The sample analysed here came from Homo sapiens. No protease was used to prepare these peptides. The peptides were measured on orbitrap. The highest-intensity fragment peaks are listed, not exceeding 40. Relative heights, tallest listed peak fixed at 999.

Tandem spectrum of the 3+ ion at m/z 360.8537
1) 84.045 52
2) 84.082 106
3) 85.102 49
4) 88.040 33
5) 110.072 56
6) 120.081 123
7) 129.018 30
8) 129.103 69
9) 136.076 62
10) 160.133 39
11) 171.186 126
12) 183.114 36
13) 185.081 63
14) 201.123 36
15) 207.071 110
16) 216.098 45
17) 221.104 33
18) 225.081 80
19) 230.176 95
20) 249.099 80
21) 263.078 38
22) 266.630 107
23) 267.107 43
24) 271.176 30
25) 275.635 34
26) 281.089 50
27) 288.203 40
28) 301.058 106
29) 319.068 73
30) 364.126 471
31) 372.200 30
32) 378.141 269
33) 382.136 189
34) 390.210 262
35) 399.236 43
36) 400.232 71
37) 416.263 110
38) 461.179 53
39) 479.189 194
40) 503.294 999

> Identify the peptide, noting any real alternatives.
EHDPVSQRL
P(correct): 99%
Other possibilities: none

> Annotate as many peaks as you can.
84.045 = immonium E-H2O, 88.040 = immonium D, 110.072 = immonium H, 216.098 = int SQ, 249.099 = b2-H2O, 267.107 = b2, 271.176 = y2-NH3, 288.203 = y2, 364.126 = b3-H2O, 372.200 = int SQR, 382.136 = b3, 399.236 = y3-NH3, 416.263 = y3, 461.179 = b4-H2O, 479.189 = b4, 503.294 = y4

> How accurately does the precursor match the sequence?
The theoretical m/z is 360.8526, which gives an error of +3.0 ppm.